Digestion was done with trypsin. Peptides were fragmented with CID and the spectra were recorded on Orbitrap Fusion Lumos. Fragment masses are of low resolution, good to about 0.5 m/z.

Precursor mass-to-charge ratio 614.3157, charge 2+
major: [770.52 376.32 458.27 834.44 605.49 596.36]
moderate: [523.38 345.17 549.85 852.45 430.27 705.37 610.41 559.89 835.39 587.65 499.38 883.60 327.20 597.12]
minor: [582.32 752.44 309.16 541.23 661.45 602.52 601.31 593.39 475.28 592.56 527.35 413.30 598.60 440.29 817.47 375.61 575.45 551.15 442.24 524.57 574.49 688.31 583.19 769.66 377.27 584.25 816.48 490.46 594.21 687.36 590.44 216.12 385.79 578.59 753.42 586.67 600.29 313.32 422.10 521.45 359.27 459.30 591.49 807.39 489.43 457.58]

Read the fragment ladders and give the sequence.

The precursor ion at m/z 614.3157 carries charge 2+, so its neutral mass is 1226.617 Da.

y series from the C-terminal end, starting value H2O + H+ (19.018):
y1 376.32: +357.30 = K(+229.16)
y2 523.38: +147.06 = F
y3 610.41: +87.03 = S
y4 770.52: +160.11 = C(+57.02)
y5 883.60: +113.08 = L/I
Remainder from the last y ion to MH+: 344.02 = residues not identified by this step

b-ion series, N-terminus onward, starting at 1.007 (a proton):
b ion 345.17: +344.16 = residues not identified by this step
b ion 458.27: +113.10 = L/I
b ion 705.37: +247.10 = possibly C(+57.02) + S (order not shown)
b ion 852.45: +147.08 = F
Step from the final b ion to the whole peptide (MH+ - H2O): 357.16 = K(+229.16)

Combined: {344.16}LC[Carbamidomethyl]SFK[TMT6plex]. These steps give only the mass of each gap. L = Leu or Ile.

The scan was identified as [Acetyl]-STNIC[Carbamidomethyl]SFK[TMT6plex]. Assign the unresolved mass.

344.16 Da is [Acetyl]-STN, whose residues add up to 344.133.
The whole peptide comes to 1226.617 Da, against 1226.617 measured.

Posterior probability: 0.99
Labelled peaks: 327.20: b3-H2O | 345.17: b3 | 376.32: y1 | 377.27: y1 iso1 | 430.27: a4 | 440.29: b4-H2O | 458.27: b4 | 459.30: b4 iso1 | 499.38: y6^2+ | 523.38: y2 | 524.57: y2 iso1 | 549.85: y7^2+ | 593.39: y3-NH3 | 594.21: y3-NH3 iso1 | 601.31: b5-NH3 | 605.49: p-H2O^2+ | 610.41: y3 | 705.37: b6 | 752.44: y4-H2O | 770.52: y4 | 834.44: b7-H2O | 852.45: b7 | 883.60: y5